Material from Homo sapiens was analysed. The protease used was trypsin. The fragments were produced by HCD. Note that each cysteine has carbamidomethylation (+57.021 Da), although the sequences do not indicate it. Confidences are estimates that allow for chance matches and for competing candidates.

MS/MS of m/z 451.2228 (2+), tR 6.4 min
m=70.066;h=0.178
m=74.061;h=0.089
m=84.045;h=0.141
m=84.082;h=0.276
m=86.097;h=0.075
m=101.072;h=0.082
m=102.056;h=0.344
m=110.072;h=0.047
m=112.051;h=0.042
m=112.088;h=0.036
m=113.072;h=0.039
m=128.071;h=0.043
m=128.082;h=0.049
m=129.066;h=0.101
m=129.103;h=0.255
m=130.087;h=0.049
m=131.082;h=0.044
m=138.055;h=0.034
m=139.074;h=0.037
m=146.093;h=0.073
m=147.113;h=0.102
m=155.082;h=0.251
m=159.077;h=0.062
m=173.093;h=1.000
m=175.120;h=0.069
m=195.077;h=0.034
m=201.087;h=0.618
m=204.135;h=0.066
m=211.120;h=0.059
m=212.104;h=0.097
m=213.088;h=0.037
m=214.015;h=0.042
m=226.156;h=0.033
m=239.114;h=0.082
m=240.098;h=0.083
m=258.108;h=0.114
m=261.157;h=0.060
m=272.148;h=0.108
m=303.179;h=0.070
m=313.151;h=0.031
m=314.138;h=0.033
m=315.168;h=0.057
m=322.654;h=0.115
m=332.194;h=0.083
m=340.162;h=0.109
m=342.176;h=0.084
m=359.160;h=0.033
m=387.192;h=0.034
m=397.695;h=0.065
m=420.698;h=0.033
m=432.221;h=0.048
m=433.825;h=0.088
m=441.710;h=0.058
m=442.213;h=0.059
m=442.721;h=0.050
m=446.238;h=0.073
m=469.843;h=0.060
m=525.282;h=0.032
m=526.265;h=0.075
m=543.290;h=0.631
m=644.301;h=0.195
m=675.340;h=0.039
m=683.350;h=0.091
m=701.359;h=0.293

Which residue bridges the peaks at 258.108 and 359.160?
The gap comes to 101.052. The residue that fits is threonine (T), residue mass 101.048.

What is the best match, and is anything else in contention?
AEGTPNQGK, probability 99%

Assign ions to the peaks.
173.093: a2, 543.290: y5, 201.087: b2, 102.056: Imm-E, 701.359: y7, 84.082: Imm-K-NH3, 129.103: y1-H2O, 70.066: Imm-P, 84.045: Imm-E-H2O, 258.108: b3, 340.162: int. PNQ, 272.148: y5++, 147.113: y1, 212.104: int. PN, 683.350: y7-H2O, 74.061: Imm-T, 342.176: y7-H2O++, 240.098: b3-H2O, 332.194: y3, 101.072: Imm-Q, 526.265: y5-NH3, 446.238: y4, 204.135: y2, 159.077: int. GT, 315.168: y3-NH3, 130.087: y1-NH3, 131.082: int. GT-CO, 359.160: b4, 313.151: int. TPN

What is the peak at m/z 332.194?
m/z 332.194 is identified as y3, representing the last 3 residues (QGK), charge 1+.

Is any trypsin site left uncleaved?
No site was missed.

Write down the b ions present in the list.
b2, b3 and b4.

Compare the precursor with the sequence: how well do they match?
The mass error is +1.0 ppm, as the calculated m/z is 451.2223.